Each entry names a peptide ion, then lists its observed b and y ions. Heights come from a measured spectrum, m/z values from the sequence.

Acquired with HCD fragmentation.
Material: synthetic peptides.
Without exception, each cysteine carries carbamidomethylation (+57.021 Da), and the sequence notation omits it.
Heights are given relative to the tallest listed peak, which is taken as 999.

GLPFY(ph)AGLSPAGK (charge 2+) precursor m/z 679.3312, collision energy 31
mz[147.113]=10 [y(1)];mz[204.134]=40 [y(2)];mz[275.171]=10 [y(3)];mz[372.224]=110 [y(4)];mz[459.256]=50 [y(5)];mz[545.752]=40 [y(10)++]
mz[572.340]=10 [y(6)];mz[594.278]=999 [y(11)++];mz[629.362]=50 [y(7)];mz[700.399]=60 [y(8)];mz[729.301]=20 [b(6)];mz[943.428]=90 [y(9)]
mz[1090.497]=50 [y(10)];mz[1187.550]=40 [y(11)]

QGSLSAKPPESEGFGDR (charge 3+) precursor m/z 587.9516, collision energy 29
mz[175.119]=70 [y(1)];mz[186.087]=50 [b(2)];mz[273.119]=40 [b(3)];mz[347.167]=50 [y(3)];mz[494.236]=40 [y(4)];mz[497.217]=80 [y(9)++]
mz[545.744]=999 [y(10)++];mz[551.257]=180 [y(5)];mz[609.791]=140 [y(11)++];mz[645.310]=70 [y(12)++];mz[680.300]=80 [y(6)];mz[688.826]=260 [y(13)++]
mz[745.368]=70 [y(14)++];mz[767.332]=130 [y(7)];mz[788.884]=70 [y(15)++];mz[817.394]=70 [y(16)++];mz[896.374]=40 [y(8)];mz[993.427]=170 [y(9)]
mz[1090.480]=360 [y(10)]

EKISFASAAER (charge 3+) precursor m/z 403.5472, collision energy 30
mz[175.119]=390 [y(1)];mz[188.103]=10 [y(3)++];mz[223.622]=20 [y(4)++];mz[258.145]=80 [b(2)];mz[267.138]=20 [y(5)++];mz[303.168]=10 [b(5)++]
mz[304.162]=190 [y(2)];mz[371.229]=20 [b(3)];mz[375.199]=849 [y(3)];mz[446.236]=569 [y(4)];mz[533.268]=999 [y(5)];mz[604.305]=170 [y(6)]
mz[605.329]=100 [b(5)];mz[676.366]=30 [b(6)]

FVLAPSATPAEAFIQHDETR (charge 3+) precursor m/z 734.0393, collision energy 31
mz[175.119]=70 [y(1)];mz[247.144]=999 [b(2)];mz[276.167]=150 [y(2)];mz[360.228]=569 [b(3)];mz[405.209]=110 [y(3)];mz[431.265]=110 [b(4)]
mz[520.236]=100 [y(4)];mz[558.775]=20 [y(9)++];mz[623.297]=40 [y(10)++];mz[657.295]=190 [y(5)];mz[658.815]=50 [y(11)++];mz[707.341]=629 [y(12)++]
mz[757.865]=170 [y(13)++];mz[785.354]=240 [y(6)];mz[793.384]=130 [y(14)++];mz[836.900]=120 [y(15)++];mz[885.426]=729 [y(16)++];mz[898.438]=180 [y(7)]
mz[920.945]=120 [y(17)++];mz[977.487]=60 [y(18)++];mz[1013.499]=20 [b(19)++];mz[1045.506]=180 [y(8)];mz[1116.543]=200 [y(9)];mz[1245.586]=100 [y(10)]
mz[1316.623]=90 [y(11)];mz[1413.676]=749 [y(12)];mz[1514.723]=50 [y(13)];mz[1585.760]=20 [y(14)];mz[1672.792]=20 [y(15)]